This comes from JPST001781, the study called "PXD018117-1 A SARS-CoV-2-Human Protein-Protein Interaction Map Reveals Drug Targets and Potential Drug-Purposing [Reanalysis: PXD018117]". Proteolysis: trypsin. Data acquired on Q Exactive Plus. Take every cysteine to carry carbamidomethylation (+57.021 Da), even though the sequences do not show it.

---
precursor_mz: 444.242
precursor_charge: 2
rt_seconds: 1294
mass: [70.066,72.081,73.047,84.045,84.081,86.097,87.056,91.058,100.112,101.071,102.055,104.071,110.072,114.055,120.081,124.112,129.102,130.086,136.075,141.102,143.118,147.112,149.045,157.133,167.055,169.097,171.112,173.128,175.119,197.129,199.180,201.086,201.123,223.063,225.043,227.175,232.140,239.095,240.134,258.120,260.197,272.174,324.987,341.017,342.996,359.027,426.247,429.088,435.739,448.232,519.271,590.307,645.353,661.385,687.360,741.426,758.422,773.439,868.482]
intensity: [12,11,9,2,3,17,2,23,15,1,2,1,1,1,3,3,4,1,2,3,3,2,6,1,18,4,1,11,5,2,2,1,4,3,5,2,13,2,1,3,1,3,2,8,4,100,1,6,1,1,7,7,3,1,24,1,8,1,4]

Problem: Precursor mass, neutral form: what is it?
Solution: Applying (m/z − 1.00728) × 2 yields 886.469 Da.

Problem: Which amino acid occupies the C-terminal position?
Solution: R, that is, arginine.

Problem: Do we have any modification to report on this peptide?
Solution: None.

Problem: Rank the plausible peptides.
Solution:
1. SLPAAAMAR [99%]

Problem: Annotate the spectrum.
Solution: 70.07: imm(P) | 86.10: imm(L/I) | 173.13: a2 | 175.12: y1 | 201.12: b2 | 240.13: internal PAA | 448.23: y4 | 519.27: y5 | 590.31: y6 | 687.36: y7

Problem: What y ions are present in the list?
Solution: y1, y4, y5, y6 and y7.

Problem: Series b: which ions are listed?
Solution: b2.

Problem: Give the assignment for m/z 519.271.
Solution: m/z: 519.271 | Ion: y5 | Description: the last 5 residues (AAMAR), charge 1+

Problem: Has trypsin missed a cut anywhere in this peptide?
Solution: It has none.